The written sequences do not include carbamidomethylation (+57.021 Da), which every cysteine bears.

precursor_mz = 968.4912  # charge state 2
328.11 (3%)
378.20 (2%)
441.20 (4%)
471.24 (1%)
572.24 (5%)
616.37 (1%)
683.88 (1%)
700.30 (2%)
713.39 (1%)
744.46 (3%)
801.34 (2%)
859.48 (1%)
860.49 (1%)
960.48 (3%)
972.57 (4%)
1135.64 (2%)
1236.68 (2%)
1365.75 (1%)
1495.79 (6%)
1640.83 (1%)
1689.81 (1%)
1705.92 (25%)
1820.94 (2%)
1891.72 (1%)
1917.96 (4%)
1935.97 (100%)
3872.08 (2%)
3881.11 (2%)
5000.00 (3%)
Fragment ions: 616.37 = y6+, 744.46 = y7+, 859.48 = y8+, 972.57 = y9+, 1135.64 = y10+, 1236.68 = y11+, 1495.79 = y13+, 1705.92 = y15+, 1820.94 = y16+, 328.11 = b3+, 441.20 = b4+, 572.24 = b5+, 700.30 = b6+, 801.34 = b7+, 1935.97 = prec+, 378.20 = int(TYI)
Possible identities:
- DDPIMQTYIDKGELAVK, near certain, 99%
Chemical formula: C85H138N20O29S
Precursor mass error: +1.0 ppm
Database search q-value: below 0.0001
Observed mass: 1934.968 Da

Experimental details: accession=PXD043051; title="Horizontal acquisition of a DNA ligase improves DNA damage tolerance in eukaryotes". Sample: Adineta vaga. Sample conditions: material: whole animal soluble protein extract. Enzymatic digestion was performed using trypsin. Which instrument? timsTOF Pro.